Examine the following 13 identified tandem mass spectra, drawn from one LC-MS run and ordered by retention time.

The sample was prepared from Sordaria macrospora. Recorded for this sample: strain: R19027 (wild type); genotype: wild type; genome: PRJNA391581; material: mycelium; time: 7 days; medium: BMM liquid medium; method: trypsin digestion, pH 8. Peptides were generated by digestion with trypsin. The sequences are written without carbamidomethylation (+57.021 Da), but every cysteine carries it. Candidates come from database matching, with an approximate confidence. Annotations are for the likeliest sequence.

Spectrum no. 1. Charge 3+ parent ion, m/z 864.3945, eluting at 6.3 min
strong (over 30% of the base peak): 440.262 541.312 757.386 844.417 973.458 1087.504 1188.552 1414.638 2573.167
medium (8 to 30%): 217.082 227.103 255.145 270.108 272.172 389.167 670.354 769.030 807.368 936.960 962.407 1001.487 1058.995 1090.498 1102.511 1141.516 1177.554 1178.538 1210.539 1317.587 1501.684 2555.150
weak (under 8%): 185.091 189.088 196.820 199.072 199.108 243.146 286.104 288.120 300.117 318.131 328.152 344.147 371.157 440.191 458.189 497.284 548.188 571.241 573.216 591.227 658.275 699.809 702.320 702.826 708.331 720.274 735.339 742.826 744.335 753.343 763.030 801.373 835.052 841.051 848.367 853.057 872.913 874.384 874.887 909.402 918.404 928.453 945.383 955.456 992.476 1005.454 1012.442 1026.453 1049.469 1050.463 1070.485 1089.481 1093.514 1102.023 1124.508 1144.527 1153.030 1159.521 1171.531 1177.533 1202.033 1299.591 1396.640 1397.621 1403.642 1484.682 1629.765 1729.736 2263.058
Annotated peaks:
185.09 internal-SP
189.09 internal-TS
199.07 internal-TD-H2O
199.11 internal-TP
217.08 internal-TD
227.10 internal-PE
243.15 internal-KN
255.15 y2-NH3+
270.11 b3-H2O+
272.17 y2+
288.12 b3+
300.12 internal-TDT-H2O
318.13 internal-TDT
328.15 internal-PET
371.16 b4-H2O+
389.17 b4+
440.26 y4+
458.19 b5-H2O+
541.31 y5+
571.24 internal-PETNE
573.22 b6-H2O+
591.23 b6+
670.35 y6+
702.32 b13++
720.27 b7+
742.83 y14-NH3++
744.34 b14-NH3++
757.39 y7+
844.42 y8+
848.37 b8+
874.38 b16++
909.40 b17-NH3++
945.38 b9-NH3+
955.46 y9-H2O+
962.41 b9+
973.46 y9+
992.48 y18-NH3++
1070.49 y10-NH3+
1087.50 y10+
1090.50 b10+
1093.51 y20-NH3++
1102.02 y20++
1159.52 b11-H2O+
1171.53 y11-NH3+
1177.53 b11+
1188.55 y11+
1299.59 y12-H2O+
1317.59 y12+
1396.64 y13-H2O+
1397.62 y13-NH3+
1403.64 b13+
1414.64 y13+
1501.68 y14+
1629.77 y15+
1729.74 b16-H2O+
Possible peptides: {"ATDTSDEKNKSPETNESSETPAPR": "99%"}
Mass error: -0.5 ppm

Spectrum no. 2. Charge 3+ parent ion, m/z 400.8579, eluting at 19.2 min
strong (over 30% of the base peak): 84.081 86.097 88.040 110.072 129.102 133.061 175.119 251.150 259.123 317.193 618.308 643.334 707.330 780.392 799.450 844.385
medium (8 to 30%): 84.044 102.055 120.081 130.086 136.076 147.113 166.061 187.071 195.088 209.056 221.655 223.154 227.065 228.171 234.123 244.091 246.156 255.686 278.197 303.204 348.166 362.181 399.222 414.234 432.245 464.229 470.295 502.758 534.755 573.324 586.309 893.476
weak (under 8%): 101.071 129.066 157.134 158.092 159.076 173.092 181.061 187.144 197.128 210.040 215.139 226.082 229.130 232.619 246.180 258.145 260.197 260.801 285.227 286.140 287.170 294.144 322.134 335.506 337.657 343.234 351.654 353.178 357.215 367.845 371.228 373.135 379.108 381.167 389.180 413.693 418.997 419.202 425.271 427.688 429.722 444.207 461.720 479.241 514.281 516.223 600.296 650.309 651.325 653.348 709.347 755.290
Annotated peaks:
84.04 immonium Q-NH3
86.10 immonium L/I
88.04 a1+
101.07 immonium Q
110.07 immonium H
158.09 y1-NH3+
175.12 y1+
226.08 b2-H2O+
227.07 b2-NH3+
229.13 y2-NH3+
232.62 y4++
244.09 b2+
246.16 y2+
317.19 y3+
381.17 internal-HGW
464.23 y4+
479.24 y8++
534.76 y9-NH3++
586.31 y5-CH4SO+
643.33 y6-CH4SO+
650.31 y5+
707.33 y6+
780.39 y7-CH4SO+
844.39 y7+
893.48 y8-CH4SO+
Possible peptides: {"DQIHGWM[+15.9949]AAR": "99%"}
Mass error: +1.1 ppm
Probably co-isolated: VKEILGEEGVK/3 at m/z 400.90, with y1+ 147.11, b2+ 228.17, y2+ 246.18, y3+ 303.20, b3+ 357.22, y4+ 432.25, b4+ 470.30, y6+ 618.31

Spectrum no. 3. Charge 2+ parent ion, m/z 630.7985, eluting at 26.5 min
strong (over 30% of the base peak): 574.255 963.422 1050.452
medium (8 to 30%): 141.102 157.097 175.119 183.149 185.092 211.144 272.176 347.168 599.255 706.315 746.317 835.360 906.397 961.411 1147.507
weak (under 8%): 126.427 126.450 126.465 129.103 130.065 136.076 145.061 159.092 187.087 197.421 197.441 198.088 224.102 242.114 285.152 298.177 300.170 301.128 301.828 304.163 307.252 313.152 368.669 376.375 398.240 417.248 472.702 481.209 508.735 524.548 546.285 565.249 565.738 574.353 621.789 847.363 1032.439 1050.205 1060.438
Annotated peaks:
145.06 internal-SG
157.10 internal-PS-CO
175.12 y1+
183.15 a2+
185.09 internal-PS
211.14 b2+
224.10 internal-PSG-H2O
242.11 internal-PSG
298.18 b3+
304.16 y2+
313.15 internal-PSGA
417.25 y3+
546.29 y4+
565.25 y10-H2O++
565.74 y10-NH3++
574.26 y10++
621.79 p-H2O++
706.32 y5+
835.36 y6+
906.40 y7+
963.42 y8+
1032.44 y9-H2O+
1050.45 y9+
1147.51 y10+
Possible peptides: {"LPSGAECELER": "99%"}
Mass error: +0.7 ppm

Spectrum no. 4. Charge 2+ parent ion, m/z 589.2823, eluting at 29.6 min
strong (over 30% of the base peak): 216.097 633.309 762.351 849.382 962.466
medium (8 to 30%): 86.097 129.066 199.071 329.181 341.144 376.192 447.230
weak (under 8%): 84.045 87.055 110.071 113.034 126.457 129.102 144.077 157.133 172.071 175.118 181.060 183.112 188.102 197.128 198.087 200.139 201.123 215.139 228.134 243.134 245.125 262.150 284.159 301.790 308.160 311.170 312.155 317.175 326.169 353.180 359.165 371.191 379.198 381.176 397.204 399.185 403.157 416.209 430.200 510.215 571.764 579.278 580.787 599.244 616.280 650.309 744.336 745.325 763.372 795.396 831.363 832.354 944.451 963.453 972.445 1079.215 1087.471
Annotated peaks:
84.05 immonium E-H2O
86.10 immonium L/I
87.06 immonium N
175.12 y1+
183.11 internal-LS-H2O
188.10 a2+
198.09 b2-H2O+
199.07 b2-NH3+
200.14 internal-NL-CO
201.12 internal-LS
216.10 b2+
228.13 internal-NL
245.13 y2-NH3+
262.15 y2+
311.17 b3-H2O+
312.16 b3-NH3+
329.18 b3+
359.17 y3-NH3+
376.19 y3+
399.19 b4-NH3+
403.16 internal-SEW
416.21 b4+
430.20 y4-NH3+
447.23 y4+
616.28 y5-NH3+
633.31 y5+
744.34 y6-H2O+
745.33 y6-NH3+
762.35 y6+
832.35 y7-NH3+
849.38 y7+
944.45 y8-H2O+
962.47 y8+
Possible peptides: {"TNLSEWANSR": "99%"}
Mass error: -2.0 ppm

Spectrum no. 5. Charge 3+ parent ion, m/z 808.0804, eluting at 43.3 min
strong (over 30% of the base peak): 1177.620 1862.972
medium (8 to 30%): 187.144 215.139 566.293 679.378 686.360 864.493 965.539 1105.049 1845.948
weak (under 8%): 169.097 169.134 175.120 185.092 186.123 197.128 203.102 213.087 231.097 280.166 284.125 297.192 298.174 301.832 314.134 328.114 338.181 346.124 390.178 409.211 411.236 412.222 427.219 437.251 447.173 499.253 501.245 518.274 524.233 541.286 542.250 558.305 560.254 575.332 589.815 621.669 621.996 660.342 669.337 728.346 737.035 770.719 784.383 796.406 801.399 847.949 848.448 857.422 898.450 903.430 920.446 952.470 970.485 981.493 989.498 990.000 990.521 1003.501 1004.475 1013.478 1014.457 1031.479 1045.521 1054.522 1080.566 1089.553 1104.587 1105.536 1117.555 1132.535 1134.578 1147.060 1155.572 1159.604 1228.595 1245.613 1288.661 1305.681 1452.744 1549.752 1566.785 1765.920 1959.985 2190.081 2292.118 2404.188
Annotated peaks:
169.10 internal-PA
175.12 y1+
185.09 internal-DP-CO
186.12 internal-GK
187.14 a2+
197.13 b2-H2O+
203.10 internal-TT
213.09 internal-DP
215.14 b2+
231.10 internal-TE
284.13 internal-DPA
297.19 internal-PAK
298.17 b3-H2O+
314.13 internal-PDT
328.11 internal-TED-H2O
338.18 y2+
346.12 internal-TED
390.18 internal-NFQ
411.24 internal-PAKN
412.22 internal-DPAK
427.22 b4-H2O+
437.25 y3+
447.17 internal-TTED
499.25 internal-PDTGK
518.27 internal-KNFQ
542.25 b5-H2O+
558.31 internal-PAKNF
560.25 b5+
566.29 y4+
679.38 y5+
686.36 internal-PAKNFQ
728.35 b7+
847.95 y14++
864.49 y7+
952.47 b9-H2O+
965.54 y8+
970.49 b9+
989.50 y17++
1045.52 y18-NH3++
1080.57 y9+
1089.55 a10+
1117.56 b10+
1159.60 y10-H2O+
1177.62 y10+
1228.60 b11-NH3+
1245.61 b11+
1288.66 y11-NH3+
1305.68 y11+
1452.74 y12+
1549.75 y13-NH3+
1566.79 y13+
1765.92 y15+
1845.95 y16-NH3+
1862.97 y16+
1959.99 y17-H2O+
2190.08 y19-H2O+
2292.12 y20-NH3+
Possible peptides: {"ITTEDPAKNFQPDTGKIEVYR": "99%"}
Mass error: +0.7 ppm

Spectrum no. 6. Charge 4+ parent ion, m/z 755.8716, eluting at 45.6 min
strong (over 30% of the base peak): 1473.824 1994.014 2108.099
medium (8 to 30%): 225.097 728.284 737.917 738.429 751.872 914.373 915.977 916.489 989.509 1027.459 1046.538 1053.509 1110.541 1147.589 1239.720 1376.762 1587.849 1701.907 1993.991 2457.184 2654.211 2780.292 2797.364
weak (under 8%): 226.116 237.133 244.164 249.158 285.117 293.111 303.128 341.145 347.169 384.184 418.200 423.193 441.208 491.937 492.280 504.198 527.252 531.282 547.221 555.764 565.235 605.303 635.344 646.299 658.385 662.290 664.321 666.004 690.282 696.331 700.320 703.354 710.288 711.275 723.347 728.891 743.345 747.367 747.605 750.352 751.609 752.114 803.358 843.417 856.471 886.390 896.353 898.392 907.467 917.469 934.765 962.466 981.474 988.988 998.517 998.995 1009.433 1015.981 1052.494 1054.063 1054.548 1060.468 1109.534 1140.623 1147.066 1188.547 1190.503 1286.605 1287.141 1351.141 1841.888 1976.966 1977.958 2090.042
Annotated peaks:
225.10 b2+
226.12 internal-PQ
237.13 internal-HV
293.11 internal-YE
341.15 internal-PQD
547.22 b5-H2O+
565.24 b5+
658.39 y6+
690.28 internal-PQDYW
710.29 b6-H2O+
711.28 b6-NH3+
751.61 p-NH3++++
907.47 y16-NH3++
914.37 b7+
915.98 y16++
988.99 y17-NH3++
1027.46 b8+
1239.72 y11+
1376.76 y12+
1473.82 y13+
1701.91 y15+
1994.01 y17+
Possible peptides: {"HSPQDYWLYENNPHVQRPTPSSVLR": "90%"}
Mass error: -3.8 ppm

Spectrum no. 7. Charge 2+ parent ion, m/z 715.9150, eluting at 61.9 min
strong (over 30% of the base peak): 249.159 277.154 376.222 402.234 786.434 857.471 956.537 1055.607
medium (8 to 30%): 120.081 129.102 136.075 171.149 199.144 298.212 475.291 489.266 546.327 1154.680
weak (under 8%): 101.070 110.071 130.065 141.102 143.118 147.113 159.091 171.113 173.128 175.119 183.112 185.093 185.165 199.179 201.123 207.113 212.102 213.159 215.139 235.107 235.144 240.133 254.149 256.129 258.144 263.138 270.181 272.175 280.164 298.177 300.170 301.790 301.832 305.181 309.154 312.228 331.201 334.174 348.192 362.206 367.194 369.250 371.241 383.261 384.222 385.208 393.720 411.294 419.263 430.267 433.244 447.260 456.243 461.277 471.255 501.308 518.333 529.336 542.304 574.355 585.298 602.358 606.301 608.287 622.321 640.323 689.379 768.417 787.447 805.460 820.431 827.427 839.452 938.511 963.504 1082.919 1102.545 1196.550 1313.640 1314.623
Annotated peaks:
129.10 y1-H2O+
136.08 immonium Y
143.12 internal-VA-CO
147.11 y1+
171.11 internal-VA
171.15 internal-VV-CO
185.09 internal-PS
185.17 internal-LV-CO
199.14 internal-VV
201.12 y2-NH3+
213.16 internal-LV
249.16 a2+
256.13 internal-APS
270.18 internal-VVA
277.15 b2+
280.16 internal-PSL-H2O
298.18 internal-PSL
298.21 internal-VVV
305.18 y3+
312.23 internal-LVV
369.25 internal-VVVA
376.22 b3+
384.22 y4-H2O+
385.21 y4-NH3+
393.72 y8++
402.23 y4+
411.29 internal-LVVV
471.26 y5-H2O+
475.29 b4+
489.27 y5+
574.36 b5+
689.38 y7+
768.42 y8-H2O+
786.43 y8+
839.45 y9-H2O+
857.47 y9+
956.54 y10+
1055.61 y11+
1154.68 y12+
Possible peptides: {"YLVVVAPSLSPSAK": "99%"}
Mass error: -1.8 ppm

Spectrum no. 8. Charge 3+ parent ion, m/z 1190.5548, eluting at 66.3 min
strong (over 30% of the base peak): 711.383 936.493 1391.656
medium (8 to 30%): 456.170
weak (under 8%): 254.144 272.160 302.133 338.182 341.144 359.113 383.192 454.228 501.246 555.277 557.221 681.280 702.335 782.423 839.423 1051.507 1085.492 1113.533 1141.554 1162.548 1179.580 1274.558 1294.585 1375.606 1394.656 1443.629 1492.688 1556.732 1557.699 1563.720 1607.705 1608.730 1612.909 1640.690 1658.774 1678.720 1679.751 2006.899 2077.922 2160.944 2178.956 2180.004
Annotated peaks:
272.16 b3+
302.13 internal-TEA
338.18 y2+
341.14 internal-PDQ
383.19 b4-H2O+
454.23 b5-H2O+
456.17 internal-PDQD
501.25 y3+
555.28 b6-H2O+
702.34 b7-H2O+
711.38 y5+
782.42 y6+
936.49 y8+
1051.51 y9+
1113.53 b10+
1162.55 y10-NH3+
1179.58 y10+
1294.59 y11+
1391.66 y12+
1443.63 b14+
1492.69 y13+
1556.73 b15+
1563.72 y14+
1607.71 b31-H2O++
2006.90 b19+
2077.92 b20+
2160.94 b21-H2O+
2178.96 b21+
Possible peptides: {"AVTEATFQQHGGTDLTSFDATPDQDPGAPIYYR": "90%"}
Mass error: +1.2 ppm

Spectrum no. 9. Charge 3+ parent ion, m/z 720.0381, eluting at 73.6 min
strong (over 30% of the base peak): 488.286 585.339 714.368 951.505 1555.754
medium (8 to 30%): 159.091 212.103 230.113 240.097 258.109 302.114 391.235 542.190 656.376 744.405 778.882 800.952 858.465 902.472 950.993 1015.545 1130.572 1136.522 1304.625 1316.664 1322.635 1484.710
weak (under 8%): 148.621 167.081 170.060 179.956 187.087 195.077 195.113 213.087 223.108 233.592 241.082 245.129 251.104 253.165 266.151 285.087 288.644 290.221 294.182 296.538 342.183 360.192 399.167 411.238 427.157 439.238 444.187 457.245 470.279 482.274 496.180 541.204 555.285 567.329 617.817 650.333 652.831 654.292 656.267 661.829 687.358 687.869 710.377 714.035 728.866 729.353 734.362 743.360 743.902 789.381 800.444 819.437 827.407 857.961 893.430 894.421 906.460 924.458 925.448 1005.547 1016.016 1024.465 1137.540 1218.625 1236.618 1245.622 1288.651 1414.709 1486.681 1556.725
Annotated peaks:
159.09 immonium W
195.11 internal-PP
213.09 internal-PD
223.11 internal-SY-CO
230.11 a2+
240.10 b2-H2O+
241.08 b2-NH3+
245.13 internal-PF
251.10 internal-SY
258.11 b2+
266.15 internal-APP
294.18 y2+
302.11 internal-WD
342.18 internal-PPF
391.24 y3+
427.16 b3-NH3+
444.19 b3+
470.28 y4-H2O+
482.27 internal-IRPD
488.29 y4+
541.20 b4-H2O+
542.19 b4-NH3+
585.34 y5+
617.82 b10-H2O++
654.29 b5-H2O+
656.38 y6+
661.83 b11-NH3++
687.36 y12++
714.04 p-H2O+++
714.37 p-NH3+++
743.36 b12-NH3++
743.90 y13++
778.88 b13-NH3++
800.44 y14++
819.44 y7+
827.41 b14-NH3++
857.96 y15++
906.46 y8+
924.46 b7-NH3+
950.99 y16++
1005.55 y9+
1136.52 b9-NH3+
1322.64 b11-NH3+
1484.71 b12-H2O+
1555.75 b13-H2O+
1556.73 b13-NH3+
Possible peptides: {"QEWDLIRPDVSYAPPPFK": "99%"}
Mass error: +1.4 ppm

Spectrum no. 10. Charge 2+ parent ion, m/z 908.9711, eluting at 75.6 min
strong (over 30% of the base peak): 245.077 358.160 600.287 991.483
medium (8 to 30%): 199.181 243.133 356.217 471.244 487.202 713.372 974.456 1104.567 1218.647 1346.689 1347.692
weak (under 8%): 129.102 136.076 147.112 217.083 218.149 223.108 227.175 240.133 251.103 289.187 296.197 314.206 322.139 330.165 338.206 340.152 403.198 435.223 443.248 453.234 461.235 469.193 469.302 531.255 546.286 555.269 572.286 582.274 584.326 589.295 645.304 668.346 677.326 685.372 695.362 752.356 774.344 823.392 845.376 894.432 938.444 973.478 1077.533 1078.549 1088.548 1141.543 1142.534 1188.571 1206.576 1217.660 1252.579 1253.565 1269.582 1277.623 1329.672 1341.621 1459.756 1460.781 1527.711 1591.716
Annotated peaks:
129.10 y1-H2O+
136.08 immonium Y
147.11 y1+
217.08 a2+
218.15 y2+
240.13 internal-PAA
243.13 internal-EI
245.08 b2+
330.17 a3+
338.21 internal-EII-H2O
340.15 b3-H2O+
356.22 internal-EII
358.16 b3+
403.20 internal-PAAY
443.25 a4+
453.23 b4-H2O+
461.24 y4+
469.30 internal-IIEI
471.24 b4+
531.26 internal-PAAYQ
582.27 b5-H2O+
589.30 y5+
600.29 b5+
685.37 a6+
695.36 b6-H2O+
713.37 b6+
752.36 y6+
823.39 y7+
894.43 y8+
973.48 y9-H2O+
974.46 y9-NH3+
991.48 y9+
1104.57 y10+
1217.66 y11+
1329.67 y12-NH3+
1346.69 y12+
1347.69 y12+ isotope
Possible peptides: {"DEIIEIIPAAYQNEAK": "99%"}
Mass error: +1.2 ppm
Probably co-isolated: IISYAQGFM[+15.9949]LMQEAAK/2 at m/z 908.95, with b2+ 227.18, y3+ 289.19, b3+ 314.21, y5+ 546.29, y6+ 677.33, y10+ 1141.54

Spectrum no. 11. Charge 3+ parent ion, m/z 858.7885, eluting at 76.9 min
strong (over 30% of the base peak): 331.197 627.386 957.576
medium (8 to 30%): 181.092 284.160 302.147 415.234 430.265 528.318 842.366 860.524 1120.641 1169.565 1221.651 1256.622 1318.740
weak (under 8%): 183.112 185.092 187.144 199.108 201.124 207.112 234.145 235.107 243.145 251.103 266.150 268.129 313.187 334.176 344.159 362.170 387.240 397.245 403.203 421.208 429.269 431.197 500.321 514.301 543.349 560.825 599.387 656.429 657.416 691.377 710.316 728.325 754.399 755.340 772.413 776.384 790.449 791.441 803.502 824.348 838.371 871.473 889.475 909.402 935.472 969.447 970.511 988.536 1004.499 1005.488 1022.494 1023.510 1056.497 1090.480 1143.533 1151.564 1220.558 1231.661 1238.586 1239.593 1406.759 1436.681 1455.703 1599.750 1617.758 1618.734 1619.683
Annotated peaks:
183.11 b2-H2O+
185.09 internal-SP
199.11 internal-PT
201.12 b2+
207.11 internal-SF-CO
234.15 y2+
235.11 internal-SF
243.15 internal-NK
251.10 internal-YS
284.16 b3-H2O+
302.15 internal-PGF
313.19 y3-H2O+
331.20 y3+
344.16 internal-PTY-H2O
362.17 internal-PTY
397.25 b4-H2O+
415.23 internal-PGFL
430.27 y4+
528.32 internal-PGFLI
543.35 y5+
560.83 y10++
627.39 internal-PGFLIV
656.43 y6+
754.40 b7-H2O+
772.41 b7+
803.50 y7+
860.52 y8+
935.47 b8+
957.58 y9+
1004.50 b9-H2O+
1005.49 b9-NH3+
1120.64 y10+
1151.56 b10-H2O+
1169.57 b10+
1238.59 b11-H2O+
1239.59 b11-NH3+
1256.62 b11+
1318.74 y12+
1436.68 b13-H2O+
1599.75 b14-H2O+
1617.76 b14+
Possible peptides: {"ISTINKDYSFSPTYPGFLIVPSK": "99%"}
Mass error: +0.7 ppm

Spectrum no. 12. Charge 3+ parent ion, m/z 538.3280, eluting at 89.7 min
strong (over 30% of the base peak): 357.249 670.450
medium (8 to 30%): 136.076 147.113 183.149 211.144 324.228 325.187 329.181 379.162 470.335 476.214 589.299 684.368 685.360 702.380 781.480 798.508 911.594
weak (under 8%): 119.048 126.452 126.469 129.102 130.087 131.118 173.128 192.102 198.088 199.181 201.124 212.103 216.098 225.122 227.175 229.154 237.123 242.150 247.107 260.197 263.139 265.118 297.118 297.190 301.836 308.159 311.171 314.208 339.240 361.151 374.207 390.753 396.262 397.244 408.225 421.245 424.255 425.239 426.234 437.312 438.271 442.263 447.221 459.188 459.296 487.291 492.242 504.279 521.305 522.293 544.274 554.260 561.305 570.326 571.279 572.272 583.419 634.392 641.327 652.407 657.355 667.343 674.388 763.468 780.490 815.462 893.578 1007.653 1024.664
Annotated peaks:
129.10 y1-H2O+
130.09 y1-NH3+
136.08 immonium Y
147.11 y1+
173.13 internal-SI-CO
183.15 internal-PL-CO
198.09 internal-TN-H2O
199.18 internal-LL-CO
201.12 internal-SI
211.14 internal-PL
212.10 internal-NP
216.10 internal-TN
227.18 internal-LL
237.12 a2+
242.15 internal-IQ
247.11 b2-H2O+
260.20 y2+
265.12 b2+
311.17 internal-IQS-H2O
314.21 internal-SII
324.23 internal-PLL
325.19 internal-NPL
329.18 internal-IQS
339.24 y3-H2O+
357.25 y3+
361.15 b3-H2O+
379.16 b3+
390.75 y7-H2O++
426.23 internal-TNPL
437.31 internal-PLLI
438.27 internal-NPLL
442.26 internal-LIQS
459.19 b4-NH3+
470.34 y4+
476.21 b4+
561.31 a5+
572.27 b5-NH3+
583.42 y5+
589.30 b5+
652.41 internal-PLLIQS
670.45 y6+
674.39 a6+
684.37 b6-H2O+
685.36 b6-NH3+
702.38 b6+
780.49 y7-H2O+
781.48 y7-NH3+
798.51 y7+
815.46 b7+
893.58 y8-H2O+
911.59 y8+
1007.65 y9-NH3+
Possible peptides: {"YTNPLLIQSIIPLK": "99%"}
Mass error: +1.4 ppm

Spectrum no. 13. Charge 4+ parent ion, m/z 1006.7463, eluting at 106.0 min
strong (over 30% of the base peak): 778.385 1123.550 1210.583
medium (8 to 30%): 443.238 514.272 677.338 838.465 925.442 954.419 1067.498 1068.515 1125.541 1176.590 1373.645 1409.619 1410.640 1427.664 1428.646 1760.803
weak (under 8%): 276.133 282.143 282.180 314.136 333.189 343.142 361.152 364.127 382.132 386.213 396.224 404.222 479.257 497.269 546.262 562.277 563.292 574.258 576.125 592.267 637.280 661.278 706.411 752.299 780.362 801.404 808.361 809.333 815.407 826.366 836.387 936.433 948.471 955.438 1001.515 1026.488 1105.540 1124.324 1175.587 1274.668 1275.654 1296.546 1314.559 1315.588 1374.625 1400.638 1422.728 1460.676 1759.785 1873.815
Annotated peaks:
276.13 internal-FQ
282.18 internal-PLA
314.14 internal-DPT
343.14 internal-ICS-H2O
361.15 internal-ICS
364.13 b3-H2O+
382.13 b3+
386.21 y3+
396.22 internal-PLAN
443.24 y4+
497.27 internal-PLANT
514.27 y5+
562.28 y10++
574.26 b5-H2O+
592.27 b5+
637.28 internal-PTTSYS
677.34 y6+
778.39 y7+
808.36 b7-H2O+
826.37 b7+
925.44 y8+
936.43 b8-H2O+
954.42 b8+
1026.49 y9+
1067.50 b9+
1105.54 y10-H2O+
1123.55 y10+
1210.58 y11+
1296.55 b11-H2O+
1314.56 b11+
1373.65 y12+
1410.64 b12-NH3+
1427.66 b12+
1460.68 y13+
Possible peptides: {"EHDPLSFQICSLPLANTLLDPTTSYSPTFTYAGNPR": "99%"}
Mass error: +5.0 ppm